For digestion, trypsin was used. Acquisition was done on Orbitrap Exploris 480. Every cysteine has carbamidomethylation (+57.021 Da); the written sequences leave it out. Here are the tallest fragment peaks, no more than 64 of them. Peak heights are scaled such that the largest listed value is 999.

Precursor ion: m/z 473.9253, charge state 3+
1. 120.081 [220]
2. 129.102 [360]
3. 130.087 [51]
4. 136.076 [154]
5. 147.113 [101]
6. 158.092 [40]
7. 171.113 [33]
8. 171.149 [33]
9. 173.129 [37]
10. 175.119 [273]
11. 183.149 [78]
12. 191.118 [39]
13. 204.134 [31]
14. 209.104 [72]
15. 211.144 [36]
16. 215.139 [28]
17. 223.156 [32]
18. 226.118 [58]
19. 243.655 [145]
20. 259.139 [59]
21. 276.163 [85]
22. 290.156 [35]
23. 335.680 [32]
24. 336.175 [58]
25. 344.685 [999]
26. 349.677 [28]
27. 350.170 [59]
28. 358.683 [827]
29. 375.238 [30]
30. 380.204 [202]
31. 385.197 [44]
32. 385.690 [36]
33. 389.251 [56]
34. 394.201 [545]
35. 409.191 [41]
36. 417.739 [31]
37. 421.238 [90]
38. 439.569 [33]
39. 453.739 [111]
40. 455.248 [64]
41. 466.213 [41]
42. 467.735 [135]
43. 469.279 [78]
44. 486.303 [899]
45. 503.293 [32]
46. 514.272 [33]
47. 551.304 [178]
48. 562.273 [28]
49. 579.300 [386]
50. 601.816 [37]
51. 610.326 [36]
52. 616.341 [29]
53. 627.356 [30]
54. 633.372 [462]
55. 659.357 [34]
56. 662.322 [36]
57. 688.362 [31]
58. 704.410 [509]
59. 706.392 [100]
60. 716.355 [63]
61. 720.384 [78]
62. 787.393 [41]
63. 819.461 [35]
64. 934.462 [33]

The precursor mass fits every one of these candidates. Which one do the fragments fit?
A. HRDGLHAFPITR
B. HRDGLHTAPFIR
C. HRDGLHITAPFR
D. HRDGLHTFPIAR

(A)
Ion matches (b and y): 18 for A, 9 for B, 9 for C and 9 for D.

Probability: 0.99
Assignments:
F immonium 120.081
y1-NH3 158.092
int. GL 171.113
y1 175.119
int. PI-CO 183.149
int. HA 209.104
int. PI 211.144
int. IT 215.139
y4 2+ 243.655
y2-NH3 259.139
y2 276.163
b5 2+ 290.156
b6-H2O 2+ 349.677
b6-NH3 2+ 350.170
b6 2+ 358.683
b7-H2O 2+ 385.197
b7-NH3 2+ 385.690
y3 389.251
b7 2+ 394.201
b3 409.191
y7 2+ 421.238
b4 466.213
b8 2+ 467.735
y4-NH3 469.279
y4 486.303
a5 551.304
b5-NH3 562.273
b5 579.300
y5-NH3 616.341
y5 633.372
a6 688.362
y6 704.410
b6 716.355
b7 787.393
b8 934.462